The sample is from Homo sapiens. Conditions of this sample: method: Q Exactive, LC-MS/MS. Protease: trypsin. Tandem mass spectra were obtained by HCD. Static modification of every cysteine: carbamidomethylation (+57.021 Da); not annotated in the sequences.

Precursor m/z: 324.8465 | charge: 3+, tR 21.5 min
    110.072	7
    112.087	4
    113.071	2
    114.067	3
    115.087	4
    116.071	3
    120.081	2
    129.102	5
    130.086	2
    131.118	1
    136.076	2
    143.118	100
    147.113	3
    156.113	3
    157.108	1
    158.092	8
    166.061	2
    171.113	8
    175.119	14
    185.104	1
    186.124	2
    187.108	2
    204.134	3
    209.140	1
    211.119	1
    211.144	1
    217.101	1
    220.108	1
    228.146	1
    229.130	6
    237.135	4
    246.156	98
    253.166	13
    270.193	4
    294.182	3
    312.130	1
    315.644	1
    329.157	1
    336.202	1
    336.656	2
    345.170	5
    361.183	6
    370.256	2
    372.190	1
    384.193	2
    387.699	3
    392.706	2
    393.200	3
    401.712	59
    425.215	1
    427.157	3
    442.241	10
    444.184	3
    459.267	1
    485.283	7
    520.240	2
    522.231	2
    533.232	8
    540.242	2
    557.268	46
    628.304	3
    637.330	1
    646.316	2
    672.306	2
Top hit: GILRGDDAR
Probability: 99%
Close rivals: none
Modified residues: none | Chemical formula: C39H69N15O14 | Matched intensity: 69% | Bond coverage: 6 of 8 | Species: Homo sapiens | Order not shown by the fragments: G1-I2, G5-D6
Identified fragments: 175.119 (y1); 246.156 (y2); 361.183 (y3); 533.232 (y5); 345.170 (y6++); 401.712 (y7++); 171.113 (b2); 157.108 (y1-H2O); 158.092 (y1-NH3); 228.146 (y2-H2O); 229.130 (y2-NH3); 672.306 (y6-NH3); 336.656 (y6-NH3++); 392.706 (y7-H2O++); 393.200 (y7-NH3++); 143.118 (a2); 270.193 (int LR); 329.157 (int RGD); 442.241 (int LRGD); 444.184 (int RGDD); 112.087 (immonium R-NH3)